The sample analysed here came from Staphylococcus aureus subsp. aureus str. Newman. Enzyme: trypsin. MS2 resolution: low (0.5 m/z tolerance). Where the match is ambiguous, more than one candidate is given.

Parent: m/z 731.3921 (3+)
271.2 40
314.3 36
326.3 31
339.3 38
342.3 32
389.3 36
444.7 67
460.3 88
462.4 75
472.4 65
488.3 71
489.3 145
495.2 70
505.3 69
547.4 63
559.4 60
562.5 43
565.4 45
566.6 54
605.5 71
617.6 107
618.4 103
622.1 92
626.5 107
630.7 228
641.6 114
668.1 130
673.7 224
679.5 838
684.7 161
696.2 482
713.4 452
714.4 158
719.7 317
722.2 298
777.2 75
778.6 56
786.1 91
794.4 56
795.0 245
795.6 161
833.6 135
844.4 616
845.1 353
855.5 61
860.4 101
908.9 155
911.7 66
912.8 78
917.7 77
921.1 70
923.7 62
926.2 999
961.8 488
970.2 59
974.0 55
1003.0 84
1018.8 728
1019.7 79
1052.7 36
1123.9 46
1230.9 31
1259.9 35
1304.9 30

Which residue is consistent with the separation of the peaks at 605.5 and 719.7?
Gap: 114.2 | Match: asparagine (N) | Residue mass: 114.0

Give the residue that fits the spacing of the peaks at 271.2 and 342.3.
That is a gap of 71.1, so it matches alanine (A) (residue mass 71.0).

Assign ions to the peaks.
605.5 -> y5+, 719.7 -> y6+, 462.4 -> y8++, 630.7 -> y11++, 844.4 -> y15++, 926.2 -> y16++, 961.8 -> y17++, 641.6 -> y17+++, 1018.8 -> y18++, 271.2 -> b3+, 342.3 -> b4+, 505.3 -> b5+, 794.4 -> b15++, 626.5 -> b12-H2O++, 679.5 -> y18+++ or y12++

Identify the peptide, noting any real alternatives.
GVNAYVETVK(+8)AEGFNHVIAR(+10) (near certain, 99%)